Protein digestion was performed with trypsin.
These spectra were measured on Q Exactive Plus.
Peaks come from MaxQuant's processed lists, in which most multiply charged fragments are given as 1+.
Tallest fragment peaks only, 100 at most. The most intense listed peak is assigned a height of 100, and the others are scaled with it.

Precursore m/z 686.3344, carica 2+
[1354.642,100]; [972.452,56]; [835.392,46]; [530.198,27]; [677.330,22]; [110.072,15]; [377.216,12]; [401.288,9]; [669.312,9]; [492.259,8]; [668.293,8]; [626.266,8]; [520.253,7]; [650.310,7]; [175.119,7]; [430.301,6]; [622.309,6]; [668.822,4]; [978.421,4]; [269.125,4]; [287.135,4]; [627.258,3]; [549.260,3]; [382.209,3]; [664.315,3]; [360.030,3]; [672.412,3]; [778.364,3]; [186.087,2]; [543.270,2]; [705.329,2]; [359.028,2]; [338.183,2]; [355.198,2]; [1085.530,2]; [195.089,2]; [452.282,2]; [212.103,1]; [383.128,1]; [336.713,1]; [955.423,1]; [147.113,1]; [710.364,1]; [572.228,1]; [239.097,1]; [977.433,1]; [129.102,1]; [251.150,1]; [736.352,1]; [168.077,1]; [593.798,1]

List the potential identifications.
QGTIHGQTGDTTR
P(correct): 0.99
Lower-ranked matches: nothing close

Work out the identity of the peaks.
110.072 -> Imm-H, 168.077 -> b2-H2O, 175.119 -> y1, 186.087 -> b2, 195.089 -> int HG, 251.150 -> int IH, 269.125 -> b3-H2O, 287.135 -> b3, 377.216 -> y3, 382.209 -> b4-H2O, 520.253 -> b5-NH3, 543.270 -> y10++, 549.260 -> y5, 593.798 -> y11++, 622.309 -> y12++, 650.310 -> y6, 677.330 -> parent-H2O++, 705.329 -> b7-NH3, 778.364 -> y7, 835.392 -> y8, 955.423 -> y9-NH3, 972.452 -> y9, 977.433 -> b10-H2O, 978.421 -> b10-NH3, 1085.530 -> y10

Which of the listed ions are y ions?
y1, y3, y5, y6, y7, y8, y9, y10, y11 and y12.

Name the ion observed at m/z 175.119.
The ion at m/z 175.119 is y1, corresponding to the last residue (R), charge 1+.

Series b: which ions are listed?
b2 and b3.

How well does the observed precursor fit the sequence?
The mass error is +0.3 ppm, as the calculated m/z is 686.3342.